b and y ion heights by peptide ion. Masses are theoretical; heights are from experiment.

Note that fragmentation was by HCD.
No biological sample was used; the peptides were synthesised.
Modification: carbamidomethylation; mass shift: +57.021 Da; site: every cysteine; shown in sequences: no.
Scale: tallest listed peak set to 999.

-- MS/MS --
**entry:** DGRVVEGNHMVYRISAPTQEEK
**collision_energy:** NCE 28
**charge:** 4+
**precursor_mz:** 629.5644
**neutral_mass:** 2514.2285
#peak_mz,Relative,label
147.113,400,y1
276.155,400,y2
482.733,799,b9++
548.254,200,b10++
563.619,599,y14+++
620.640,400,y16+++
656.336,400,b6
661.341,200,y11++
661.667,200,b18+++
704.353,200,b19+++
710.875,999,y12++
747.367,599,b20+++
776.395,999,y13++
827.401,599,b8
892.947,400,b16++

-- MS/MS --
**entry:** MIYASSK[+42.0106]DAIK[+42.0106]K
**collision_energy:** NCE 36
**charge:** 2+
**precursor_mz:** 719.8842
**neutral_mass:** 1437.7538
#peak_mz,Relative,label
147.113,130,y1
245.132,839,b2
317.218,999,y2
393.740,40,y6++
408.195,250,b3
430.302,280,y3
437.256,20,y7++
479.232,40,b4
501.340,350,y4
566.264,40,b5
616.366,320,y5
786.472,170,y6
873.504,250,y7
960.536,569,y8
1031.573,360,y9
1194.636,330,y10
1307.721,20,y11

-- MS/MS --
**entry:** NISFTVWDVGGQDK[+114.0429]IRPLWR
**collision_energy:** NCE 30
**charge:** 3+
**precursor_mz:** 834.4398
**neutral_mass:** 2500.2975
#peak_mz,Relative,label
175.119,50,y1
228.134,250,b2
315.166,70,b3
462.235,20,b4
541.833,50,y7++
563.282,20,b5
571.335,40,y4
662.351,20,b6
663.375,20,y9++
691.886,50,y10++
720.397,180,y11++
769.931,380,y12++
827.445,280,y13++
920.484,899,y14++
970.018,290,y15++
1020.542,460,y16++
1082.658,20,y7
1094.077,290,y17++
1137.593,999,y18++

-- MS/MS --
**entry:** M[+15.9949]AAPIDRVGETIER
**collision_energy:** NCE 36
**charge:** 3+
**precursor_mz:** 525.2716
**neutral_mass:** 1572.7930
#peak_mz,Relative,label
175.119,130,y1
219.080,250,b2
290.117,100,b3
304.162,10,y2
417.246,10,y3
480.267,200,y8++
518.293,50,y4
537.781,80,y9++
594.323,100,y10++
642.849,999,y11++
678.367,320,y12++
704.357,60,y6
713.886,130,y13++
803.426,40,y7

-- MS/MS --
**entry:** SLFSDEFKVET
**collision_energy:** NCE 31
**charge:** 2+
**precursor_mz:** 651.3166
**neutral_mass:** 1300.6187
#peak_mz,Relative,label
120.066,330,y1
201.123,999,b2
249.108,40,y2
348.192,170,b3
435.224,40,b4
476.271,330,y4
477.724,30,y8++
550.251,40,b5
551.259,30,y9++
623.340,240,y5
679.293,60,b6
752.383,130,y6
826.362,70,b7
867.409,260,y7
954.457,549,b8
1053.525,140,b9
1101.510,300,y9
1182.568,50,b10

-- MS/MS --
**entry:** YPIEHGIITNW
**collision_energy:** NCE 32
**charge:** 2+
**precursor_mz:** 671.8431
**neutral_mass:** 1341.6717
#peak_mz,Relative,label
205.097,519,y1
261.123,110,b2
319.140,370,y2
349.169,40,b6++
374.207,40,b3
405.711,90,b7++
420.188,90,y3
462.253,40,b8++
485.243,30,y8++
503.250,80,b4
512.777,50,b9++
533.272,50,y4
569.798,40,b10++
640.309,310,b5
697.330,390,b6
810.414,999,b7
923.499,509,b8
1024.546,130,b9
1082.563,20,y9
1138.589,180,b10
1179.616,30,y10

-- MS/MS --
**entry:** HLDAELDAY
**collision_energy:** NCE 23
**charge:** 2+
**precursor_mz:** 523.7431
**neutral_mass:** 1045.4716
#peak_mz,Relative,label
182.081,799,y1
251.150,20,b2
253.118,260,y2
340.174,60,b6++
366.177,20,b3
368.145,30,y3
397.688,190,b7++
433.206,70,b8++
437.214,40,b4
481.229,20,y4
566.257,310,b5
679.341,220,b6
794.368,819,b7
865.405,999,b8

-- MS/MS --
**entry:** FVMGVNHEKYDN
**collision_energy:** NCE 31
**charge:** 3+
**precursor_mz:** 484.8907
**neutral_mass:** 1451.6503
#peak_mz,Relative,label
133.061,100,y1
247.144,260,b2
248.088,60,y2
403.177,40,y6++
411.151,40,y3
460.199,110,y7++
509.733,60,y8++
538.244,480,y9++
539.246,170,y4
603.764,999,y10++
653.298,180,y11++
668.289,140,y5
805.348,100,y6
919.390,80,y7
1018.459,10,y8
1075.480,70,y9

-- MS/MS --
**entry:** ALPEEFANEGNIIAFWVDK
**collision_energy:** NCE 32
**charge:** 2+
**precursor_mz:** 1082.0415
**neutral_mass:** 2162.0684
#peak_mz,Relative,label
147.113,180,y1
185.128,80,b2
262.140,629,y2
282.181,40,b3
361.208,569,y3
411.224,30,b4
540.266,90,b5
547.287,999,y4
687.335,90,b6
694.356,629,y5
758.372,70,b7
765.393,779,y6
872.415,10,b8
878.477,410,y7
989.981,170,y17++
991.561,120,y8
1001.457,40,b9
1046.523,10,y18++
1105.604,100,y9
1162.625,470,y10
1172.522,30,b11
1285.606,80,b12
1291.668,220,y11
1405.711,300,y12
1476.748,280,y13
1623.817,140,y14
1752.859,60,y15
1881.902,20,y16
1978.954,10,y17

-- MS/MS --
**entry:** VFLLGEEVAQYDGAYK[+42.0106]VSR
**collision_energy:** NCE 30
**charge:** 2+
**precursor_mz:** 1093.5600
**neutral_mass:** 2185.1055
#peak_mz,Relative,label
175.119,110,y1
247.144,749,b2
262.151,320,y2
360.228,639,b3
361.219,300,y3
473.312,80,b4
531.325,170,y4
659.376,130,b6
694.388,160,y5
788.419,230,b7
822.447,559,y7
887.487,110,b8
937.474,480,y8
958.524,40,b9
1100.537,709,y9
1228.596,500,y10
1299.633,999,y11
1398.701,290,y12
1527.744,200,y13
1713.808,240,y15